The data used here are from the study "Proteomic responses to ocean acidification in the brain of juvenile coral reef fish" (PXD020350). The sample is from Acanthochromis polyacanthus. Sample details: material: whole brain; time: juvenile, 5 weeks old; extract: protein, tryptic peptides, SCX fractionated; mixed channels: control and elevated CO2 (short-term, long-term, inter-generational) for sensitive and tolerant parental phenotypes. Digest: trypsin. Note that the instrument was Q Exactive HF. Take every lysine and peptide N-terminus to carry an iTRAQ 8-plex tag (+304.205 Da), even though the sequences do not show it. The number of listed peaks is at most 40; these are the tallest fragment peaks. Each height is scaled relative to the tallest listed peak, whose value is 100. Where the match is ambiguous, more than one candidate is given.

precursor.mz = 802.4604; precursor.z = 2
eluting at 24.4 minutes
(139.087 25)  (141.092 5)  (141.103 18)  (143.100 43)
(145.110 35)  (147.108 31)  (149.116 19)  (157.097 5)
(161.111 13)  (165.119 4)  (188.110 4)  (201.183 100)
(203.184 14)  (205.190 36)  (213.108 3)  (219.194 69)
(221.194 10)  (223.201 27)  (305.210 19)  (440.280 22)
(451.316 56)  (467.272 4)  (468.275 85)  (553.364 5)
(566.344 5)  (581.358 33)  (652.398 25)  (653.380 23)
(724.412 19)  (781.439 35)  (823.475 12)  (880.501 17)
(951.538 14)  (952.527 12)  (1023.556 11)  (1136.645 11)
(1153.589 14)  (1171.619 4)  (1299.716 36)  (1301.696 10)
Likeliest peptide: YLAEVASDK
Match confidence: 0.99
Chemical formula: C58[13C]14H118N16[15N]2O22
Calculated monoisotopic mass: 1602.9078 Da
Mass error: -1.0 ppm
Backbone bonds with an ion: 8 of 8
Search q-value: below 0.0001
Source protein: 14-3-3 protein zeta-like (A0A3Q1F6K3)
Observed mass: 1602.906 Da
Peak identities: 451.316: y1 | 566.344: y2 | 653.380: y3 | 724.412: y4 | 823.475: y5 | 952.527: y6 | 1023.556: y7 | 1136.645: y8 | 468.275: b1 | 581.358: b2 | 652.398: b3 | 781.439: b4 | 880.501: b5 | 951.538: b6 | 1153.589: b8 | 440.280: a1 | 553.364: a2 | 305.210: tag ion